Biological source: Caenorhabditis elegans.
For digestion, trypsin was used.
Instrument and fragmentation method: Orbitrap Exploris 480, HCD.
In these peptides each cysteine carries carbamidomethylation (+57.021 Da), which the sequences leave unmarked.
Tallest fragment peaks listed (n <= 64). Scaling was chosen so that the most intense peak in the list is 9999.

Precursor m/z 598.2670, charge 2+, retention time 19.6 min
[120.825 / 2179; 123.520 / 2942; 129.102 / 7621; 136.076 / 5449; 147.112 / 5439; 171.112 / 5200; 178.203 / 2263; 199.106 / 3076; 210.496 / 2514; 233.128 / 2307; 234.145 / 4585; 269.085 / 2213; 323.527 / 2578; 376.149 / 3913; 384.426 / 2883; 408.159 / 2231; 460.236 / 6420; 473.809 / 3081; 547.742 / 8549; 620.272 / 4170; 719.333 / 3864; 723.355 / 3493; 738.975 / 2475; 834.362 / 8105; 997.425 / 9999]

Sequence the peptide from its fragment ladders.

Neutral precursor mass: 1194.519 Da, from m/z 598.2670 at charge 2+.

y ions: C-terminus first, starting mass water plus a proton (19.018):
y1 147.112: +128.094 = K
y2 234.145: +87.033 = S
y4 460.236: +226.091 = tentatively E + P, order unknown
y5 620.272: +160.036 = C(+57.02)
y6 719.333: +99.061 = V
y7 834.362: +115.029 = D
y8 997.425: +163.063 = Y
Last y ion to MH+: 198.10 = tentatively P + T, order unknown

The steps fix [198.10]YDVC[226.091]SK, where a mass stands for residues that they leave open.

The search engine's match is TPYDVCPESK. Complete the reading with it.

- TP: calculated 198.100, observed 198.10
- PE: calculated 226.095, observed 226.091
Its calculated mass is 1194.523 Da, and the precursor gives 1194.519.

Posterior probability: 99%
Fragment annotation: y1-H2O+ = 129.102, Imm-Y = 136.076, y1+ = 147.112, a2+ = 171.112, b2+ = 199.106, y2+ = 234.145, PYD internal = 376.149, y4+ = 460.236, y9++ = 547.742, y5+ = 620.272, y6+ = 719.333, y7+ = 834.362, y8+ = 997.425